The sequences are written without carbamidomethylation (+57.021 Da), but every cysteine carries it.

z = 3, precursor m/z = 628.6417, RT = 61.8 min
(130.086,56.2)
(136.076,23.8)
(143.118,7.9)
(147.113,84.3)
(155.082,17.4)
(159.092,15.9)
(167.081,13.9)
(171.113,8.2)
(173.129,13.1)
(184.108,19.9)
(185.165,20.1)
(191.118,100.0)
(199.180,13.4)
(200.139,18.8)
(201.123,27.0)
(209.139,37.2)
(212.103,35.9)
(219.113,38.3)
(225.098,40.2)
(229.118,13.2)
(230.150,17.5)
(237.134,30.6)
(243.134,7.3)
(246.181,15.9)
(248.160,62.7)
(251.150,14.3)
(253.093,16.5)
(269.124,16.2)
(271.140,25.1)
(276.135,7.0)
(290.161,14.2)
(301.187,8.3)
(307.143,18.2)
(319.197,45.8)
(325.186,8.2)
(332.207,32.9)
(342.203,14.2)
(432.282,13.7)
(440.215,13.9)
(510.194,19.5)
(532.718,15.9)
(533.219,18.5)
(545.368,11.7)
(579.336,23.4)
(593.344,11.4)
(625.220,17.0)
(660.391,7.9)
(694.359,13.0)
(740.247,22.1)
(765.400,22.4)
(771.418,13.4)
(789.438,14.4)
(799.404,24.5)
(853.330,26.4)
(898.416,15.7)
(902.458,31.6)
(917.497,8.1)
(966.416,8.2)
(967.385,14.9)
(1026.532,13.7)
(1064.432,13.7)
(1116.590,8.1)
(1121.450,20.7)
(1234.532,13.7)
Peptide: FAGPNLDDHQEDLLATK (99%)
Calculated monoisotopic mass: 1882.9061 Da
Mass error: -1.5 ppm
Intensity explained: 40%
Backbone bonds with an ion: 10 of 16
Protein: Coatomer subunit gamma (SEC21, P32074)
Protein positions: 654-670
Termini: one end was not made by the enzyme
Interpreted peaks: a2 = 191.12, y1 = 147.11, y2 = 248.16, y1-NH3 = 130.09, y3 = 319.20, b2 = 219.11, internal DHQE = 510.19, y2-H2O = 230.15, internal GPN = 269.12, y7 = 789.44, internal DLL = 342.20, internal PNLD = 440.22, y4 = 432.28, y7-H2O = 771.42, y5 = 545.37, y3-H2O = 301.19, internal PNL = 325.19, y8 = 917.50, y6 = 660.39, b3 = 276.14

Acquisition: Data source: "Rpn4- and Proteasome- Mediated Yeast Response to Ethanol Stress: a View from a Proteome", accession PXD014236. Sample source (organism): Saccharomyces cerevisiae. Sample details: medium: YPD. Digestion of the proteins employed trypsin. Tandem mass spectra were obtained on Q Exactive HF.